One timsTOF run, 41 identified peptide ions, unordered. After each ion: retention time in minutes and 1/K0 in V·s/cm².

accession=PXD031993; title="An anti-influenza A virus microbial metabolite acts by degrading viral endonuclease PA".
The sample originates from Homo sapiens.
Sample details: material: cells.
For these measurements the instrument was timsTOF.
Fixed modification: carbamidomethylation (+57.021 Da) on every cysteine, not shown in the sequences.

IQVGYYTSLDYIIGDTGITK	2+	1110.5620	82.1	1.278
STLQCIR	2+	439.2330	15.3	0.799
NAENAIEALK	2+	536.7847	32.5	0.849
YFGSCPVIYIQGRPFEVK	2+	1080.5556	64.0	1.314
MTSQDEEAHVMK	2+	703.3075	10.8	1.016
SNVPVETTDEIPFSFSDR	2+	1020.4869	67.2	1.189
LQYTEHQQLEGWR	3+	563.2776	32.6	0.822
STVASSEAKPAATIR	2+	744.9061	12.4	1.054
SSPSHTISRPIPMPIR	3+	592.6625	32.7	0.852
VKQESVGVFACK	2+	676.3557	21.5	0.984
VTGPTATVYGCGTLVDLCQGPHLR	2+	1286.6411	59.2	1.341
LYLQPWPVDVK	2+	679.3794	70.4	0.977
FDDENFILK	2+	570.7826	53.5	0.915
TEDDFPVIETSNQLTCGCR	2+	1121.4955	56.6	1.224
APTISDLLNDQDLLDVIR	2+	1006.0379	88.8	1.193
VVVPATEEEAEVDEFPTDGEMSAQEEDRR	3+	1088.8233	51.9	1.077
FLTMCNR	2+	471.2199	27.2	0.815
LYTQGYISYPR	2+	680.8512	42.7	1.013
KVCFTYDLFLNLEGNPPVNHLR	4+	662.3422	76.1	0.870
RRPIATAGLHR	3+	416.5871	7.4	0.764
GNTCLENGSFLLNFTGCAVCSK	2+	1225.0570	79.0	1.321
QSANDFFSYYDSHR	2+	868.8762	47.7	1.077
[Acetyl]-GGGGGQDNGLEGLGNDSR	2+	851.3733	27.8	1.049
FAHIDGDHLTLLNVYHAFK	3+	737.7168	63.2	1.039
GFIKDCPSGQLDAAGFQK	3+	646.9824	40.6	0.868
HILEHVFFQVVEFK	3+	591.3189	71.5	0.885
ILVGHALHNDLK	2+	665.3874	20.9	1.053
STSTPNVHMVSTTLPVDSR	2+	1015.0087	41.6	1.178
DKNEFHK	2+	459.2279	6.3	0.794
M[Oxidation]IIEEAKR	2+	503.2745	8.7	0.857
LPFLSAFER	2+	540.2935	73.3	0.887
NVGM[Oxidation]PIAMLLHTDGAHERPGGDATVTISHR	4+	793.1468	47.7	1.024
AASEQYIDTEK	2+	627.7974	15.4	0.964
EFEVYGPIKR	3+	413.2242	35.3	0.770
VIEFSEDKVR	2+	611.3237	25.7	0.969
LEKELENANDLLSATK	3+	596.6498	43.6	0.831
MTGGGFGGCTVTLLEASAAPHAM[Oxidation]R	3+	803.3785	58.5	1.042
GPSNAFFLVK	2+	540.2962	55.7	0.862
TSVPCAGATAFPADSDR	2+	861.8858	34.6	1.082
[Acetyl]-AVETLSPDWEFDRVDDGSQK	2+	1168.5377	70.0	1.257
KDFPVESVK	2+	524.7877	18.5	0.879